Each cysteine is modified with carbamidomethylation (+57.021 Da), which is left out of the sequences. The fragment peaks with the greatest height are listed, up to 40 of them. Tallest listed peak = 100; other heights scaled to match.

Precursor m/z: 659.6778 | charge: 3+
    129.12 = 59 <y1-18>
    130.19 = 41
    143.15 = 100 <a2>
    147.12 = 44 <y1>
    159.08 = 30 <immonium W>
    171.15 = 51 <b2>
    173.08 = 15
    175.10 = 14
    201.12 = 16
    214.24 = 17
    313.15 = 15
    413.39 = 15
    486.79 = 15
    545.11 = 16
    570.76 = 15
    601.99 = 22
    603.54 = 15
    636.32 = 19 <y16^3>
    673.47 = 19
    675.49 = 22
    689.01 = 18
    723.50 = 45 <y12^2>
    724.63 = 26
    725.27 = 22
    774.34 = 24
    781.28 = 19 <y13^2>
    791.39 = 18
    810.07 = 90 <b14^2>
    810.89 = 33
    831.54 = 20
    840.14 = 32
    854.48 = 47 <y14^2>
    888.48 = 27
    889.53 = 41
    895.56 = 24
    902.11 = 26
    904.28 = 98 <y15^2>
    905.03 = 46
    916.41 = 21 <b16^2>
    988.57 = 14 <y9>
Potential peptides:
  AVVFDDRWASAREDLVK	0.99
PTMs: none; Explained intensity: 51%; Cleavages seen: 8 of 16; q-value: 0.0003; Taxon: Mycolicibacterium smegmatis; Order not shown by the fragments: D6-W8, A9-D14, L15-V16

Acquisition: The sample material stems from Mycolicibacterium smegmatis. The sample: material: whole cells; medium: Middlebrook 7H9; time: mid-exponential phase (OD600 0.8); genotype: nagA deletion mutant. Digestion: trypsin. Instrument used: Orbitrap Fusion. The fragment scans are low resolution (about ±0.5 m/z).